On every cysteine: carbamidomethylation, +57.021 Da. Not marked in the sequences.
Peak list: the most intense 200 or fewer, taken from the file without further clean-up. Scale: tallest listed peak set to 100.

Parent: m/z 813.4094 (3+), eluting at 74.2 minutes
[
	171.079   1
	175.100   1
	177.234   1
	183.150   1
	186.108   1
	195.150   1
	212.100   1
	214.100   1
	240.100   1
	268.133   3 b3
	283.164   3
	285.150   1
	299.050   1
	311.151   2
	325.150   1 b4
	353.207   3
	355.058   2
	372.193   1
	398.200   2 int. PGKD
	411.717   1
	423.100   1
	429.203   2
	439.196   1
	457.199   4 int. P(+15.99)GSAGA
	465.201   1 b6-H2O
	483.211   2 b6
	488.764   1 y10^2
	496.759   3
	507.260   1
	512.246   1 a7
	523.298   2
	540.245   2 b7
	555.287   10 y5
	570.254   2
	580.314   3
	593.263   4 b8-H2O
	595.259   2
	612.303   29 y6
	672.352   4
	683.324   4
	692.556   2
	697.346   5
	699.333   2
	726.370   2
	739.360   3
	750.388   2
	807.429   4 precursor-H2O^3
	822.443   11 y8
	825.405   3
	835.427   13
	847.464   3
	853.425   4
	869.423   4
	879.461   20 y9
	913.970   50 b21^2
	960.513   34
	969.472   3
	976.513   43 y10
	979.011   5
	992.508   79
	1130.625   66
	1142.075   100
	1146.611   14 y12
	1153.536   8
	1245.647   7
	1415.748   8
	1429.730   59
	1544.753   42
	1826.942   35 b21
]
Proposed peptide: GPP(+15.99)GSAGAPGKDGLNGLPGPIGPP(+15.99)GP(+15.99)R (very low, 15%); or GPP(+15.99)GSAGAPGKDGLNGLPGPIGP(+15.99)P(+15.99)GPR (very low, 15%); or anything else (moderate, 70%)
Observed mass: 2437.206 Da

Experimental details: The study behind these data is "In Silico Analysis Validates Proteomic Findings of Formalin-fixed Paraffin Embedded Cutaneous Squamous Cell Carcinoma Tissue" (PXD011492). Biological source: Homo sapiens. Experimental condition: material: skin tissue, formalin-fixed paraffin-embedded, laser-capture microdissected; clinical group: cutaneous squamous cell carcinoma tumor. Digestion was done with trypsin. MS/MS acquired on LTQ Orbitrap.